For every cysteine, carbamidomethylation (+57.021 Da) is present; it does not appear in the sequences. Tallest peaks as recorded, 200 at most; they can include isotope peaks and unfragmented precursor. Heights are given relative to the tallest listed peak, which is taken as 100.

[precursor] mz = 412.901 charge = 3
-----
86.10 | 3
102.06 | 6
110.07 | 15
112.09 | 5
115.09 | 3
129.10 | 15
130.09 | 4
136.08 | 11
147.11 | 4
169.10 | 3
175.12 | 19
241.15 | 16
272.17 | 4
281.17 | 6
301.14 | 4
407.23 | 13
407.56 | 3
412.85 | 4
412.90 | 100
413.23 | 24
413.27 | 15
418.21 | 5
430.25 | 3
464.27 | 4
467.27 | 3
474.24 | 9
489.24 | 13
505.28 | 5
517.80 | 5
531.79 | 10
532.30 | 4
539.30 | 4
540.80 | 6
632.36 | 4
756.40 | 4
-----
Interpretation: RAPRPAVAGGER
Confidence in the match: 99%
Modifications: none; Chemical formula: C51H89N21O15; Monoisotopic mass: 1235.6847 Da; Share of listed intensity explained: 72%; Cleavages seen: 7 of 11; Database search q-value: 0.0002; Protein: Membrane protein (MXAN_1549, Q1DC22); Location: 611-622; Species: Myxococcus xanthus; Observed mass: 1235.681 Da
Fragment annotation: {"102.06": "immonium E", "112.09": "immonium R-NH3", "169.10": "internal AP", "175.12": "y1", "241.15": "b4 2+", "281.17": "b5-NH3 2+", "407.23": "p-NH3 3+", "407.56": "p-NH3 3+ isotope", "412.90": "p 3+", "413.23": "p 3+ isotope", "418.21": "y4", "430.25": "b9-NH3 2+", "464.27": "b4-NH3", "467.27": "b10 2+", "489.24": "y5", "505.28": "y10 2+", "531.79": "b11 2+", "532.30": "b11 2+ isotope", "540.80": "y11 2+", "632.36": "b6-NH3", "756.40": "y8"}

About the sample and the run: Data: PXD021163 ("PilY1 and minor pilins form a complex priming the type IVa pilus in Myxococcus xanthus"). Source organism: Myxococcus xanthus DK 1622. The sample: strain: DK1622 derivative. Protein digestion was performed with trypsin. Which instrument? Q Exactive.